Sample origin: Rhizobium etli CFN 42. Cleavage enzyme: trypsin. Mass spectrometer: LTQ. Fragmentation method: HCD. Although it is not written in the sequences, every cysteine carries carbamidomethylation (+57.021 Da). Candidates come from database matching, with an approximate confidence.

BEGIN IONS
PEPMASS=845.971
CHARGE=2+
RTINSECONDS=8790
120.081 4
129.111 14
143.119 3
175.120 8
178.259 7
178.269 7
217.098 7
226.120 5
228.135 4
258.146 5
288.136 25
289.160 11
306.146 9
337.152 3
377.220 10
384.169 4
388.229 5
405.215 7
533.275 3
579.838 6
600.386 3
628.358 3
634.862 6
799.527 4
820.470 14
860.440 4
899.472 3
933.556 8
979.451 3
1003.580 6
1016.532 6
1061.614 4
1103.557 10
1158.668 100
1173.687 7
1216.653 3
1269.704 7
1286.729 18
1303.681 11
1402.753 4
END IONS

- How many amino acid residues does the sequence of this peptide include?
  15 residues.

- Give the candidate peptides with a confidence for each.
  - FSAVQPQLGYLQAIR - 0.99

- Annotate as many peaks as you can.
  175.120  y1
600.386  y5
820.470  y7
933.556  y8
1061.614  y9
1158.668  y10
579.838  y10²⁺
1286.729  y11
306.146  b3
405.215  b4
533.275  b5
1269.704  y11-NH3
217.098  b2-H2O
288.136  b3-H2O
377.220  a4
226.120  internal QP
228.135  internal VQ
258.146  internal SAV
120.081  imm(F)

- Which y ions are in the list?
  y1, y5, y7, y8, y9, y10 and y11.

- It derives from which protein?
  Acetolactate synthase, large subunit protein (Thiamine pyrophosphate-dependent enzyme) (ilvB, Q2JZ22), residues 348 to 362.

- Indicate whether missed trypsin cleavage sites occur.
  No.

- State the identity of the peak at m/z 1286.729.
  That peak, m/z 1286.729, is y11: the last 11 residues (QPQLGYLQAIR), charge 1+.